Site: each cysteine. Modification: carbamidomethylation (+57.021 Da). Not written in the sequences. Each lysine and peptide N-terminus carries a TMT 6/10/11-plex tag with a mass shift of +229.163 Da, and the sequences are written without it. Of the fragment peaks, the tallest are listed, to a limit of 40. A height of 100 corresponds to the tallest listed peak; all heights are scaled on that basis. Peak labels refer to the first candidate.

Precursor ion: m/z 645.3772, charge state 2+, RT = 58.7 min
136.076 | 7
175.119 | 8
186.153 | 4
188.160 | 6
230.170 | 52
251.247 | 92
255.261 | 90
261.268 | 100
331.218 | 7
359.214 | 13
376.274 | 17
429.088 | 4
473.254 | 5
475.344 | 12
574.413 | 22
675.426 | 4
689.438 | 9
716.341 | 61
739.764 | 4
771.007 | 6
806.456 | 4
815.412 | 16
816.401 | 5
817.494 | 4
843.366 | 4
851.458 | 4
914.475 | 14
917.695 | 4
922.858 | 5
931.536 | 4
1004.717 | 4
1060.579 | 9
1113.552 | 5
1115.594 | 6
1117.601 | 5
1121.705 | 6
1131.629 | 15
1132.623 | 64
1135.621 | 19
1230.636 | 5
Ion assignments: 376.274 = y(1) +K | 475.344 = y(2) +V | 574.413 = y(3) +V | 689.438 = y(4) +D | 817.494 = y(5) +Q | 931.536 = y(6) +N | 359.214 = b(1) +E | 473.254 = b(2) +N | 716.341 = b(4) +QD | 815.412 = b(5) +V | 914.475 = b(6) +V | 331.218 = a(1) | 230.170 = intact tag
Assignment: ENQDVVK (0.99)
Chemical formula: C50[13C]8H98N12[15N]2O18; Calculated mass: 1288.7393 Da; Cleavages seen: 6 of 6; Order not shown by the fragments: none

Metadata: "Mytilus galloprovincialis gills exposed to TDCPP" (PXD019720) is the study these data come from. The sample comes from Mytilus galloprovincialis. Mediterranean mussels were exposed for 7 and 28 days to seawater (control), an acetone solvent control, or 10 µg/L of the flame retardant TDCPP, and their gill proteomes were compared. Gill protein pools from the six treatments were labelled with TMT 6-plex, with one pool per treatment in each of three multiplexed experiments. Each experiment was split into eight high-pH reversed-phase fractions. Sample details: run type: fraction series; material: gills; mixed conditions: control, solvent control (acetone) and TDCPP 10 µg/L at 7 and 28 days; extract: high pH reversed-phase peptide fraction; fraction: fraction 1. Digestion enzyme: trypsin. The mass spectrometer was LTQ Orbitrap Elite.